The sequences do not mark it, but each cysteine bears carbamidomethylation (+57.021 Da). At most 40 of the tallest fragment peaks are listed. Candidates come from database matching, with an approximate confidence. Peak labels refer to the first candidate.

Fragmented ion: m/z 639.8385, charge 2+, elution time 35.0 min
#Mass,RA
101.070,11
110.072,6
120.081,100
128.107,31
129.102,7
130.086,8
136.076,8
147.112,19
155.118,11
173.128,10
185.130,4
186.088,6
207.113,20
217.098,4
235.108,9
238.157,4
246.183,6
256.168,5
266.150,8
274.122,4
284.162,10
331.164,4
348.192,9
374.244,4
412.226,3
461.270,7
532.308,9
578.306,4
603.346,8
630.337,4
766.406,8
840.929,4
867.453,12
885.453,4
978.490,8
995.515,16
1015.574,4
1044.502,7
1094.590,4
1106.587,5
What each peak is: a1 at 128.107, int(YA-CO) at 207.113, y1 at 147.112, y9 at 995.515, y8 at 867.453, imm Q at 101.070, b2 at 284.162, y3 at 348.192, y5 at 532.308, int(YA) at 235.108, imm Y at 136.076, y6 at 603.346, y7 at 766.406, y1-NH3 at 130.086, y9-NH3 at 978.490, b2-H2O at 266.150, y1-H2O at 129.102, y4 at 461.270, a2 at 256.168, y3-NH3 at 331.164, int(AL) at 185.130, b3 at 412.226
Candidates, best first: {"(+42.01)-LQQTYAALNSK": "99%"}
Modifications: acetylation on the N-terminus; Precursor mass error: +0.7 ppm; Source protein: Ras GTPase-activating-like protein IQGAP1 (IQGAP1, P46940)

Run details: This one is from Homo sapiens. Enzyme: trypsin. Acquired with HCD fragmentation.